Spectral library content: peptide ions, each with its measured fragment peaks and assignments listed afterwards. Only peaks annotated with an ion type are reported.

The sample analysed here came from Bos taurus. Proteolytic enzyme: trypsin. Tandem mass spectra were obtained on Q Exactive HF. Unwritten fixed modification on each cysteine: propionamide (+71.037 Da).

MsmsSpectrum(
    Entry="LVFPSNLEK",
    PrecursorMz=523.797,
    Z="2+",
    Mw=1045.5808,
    mz=np.array([84.04, 84.08, 86.10, 102.06, 120.08, 129.10, 130.09, 147.11, 185.16, 213.16, 217.13, 245.13, 276.16, 299.14, 344.19, 389.24, 412.22, 417.72, 503.28, 541.26, 590.31, 669.35, 687.37, 816.42, 834.43]),
    intensity=np.array([15, 10, 92, 7, 46, 13, 7, 12, 100, 68, 4, 3, 3, 5, 25, 2, 6, 22, 4, 5, 9, 3, 50, 3, 34]),
    label=["imm E-18", "imm K-17", "imm L/I", "imm E", "imm F", "y1-18", "y1-17", "y1", "a2", "b2", "FP-28 internal", "FP internal", "y2", "PSN internal", "y6^2+", "y3", "PSNL internal", "y7^2+", "y4", "PSNLE internal", "y5", "y6-18", "y6", "y7-18", "y7"]
)
Match probability: 0.99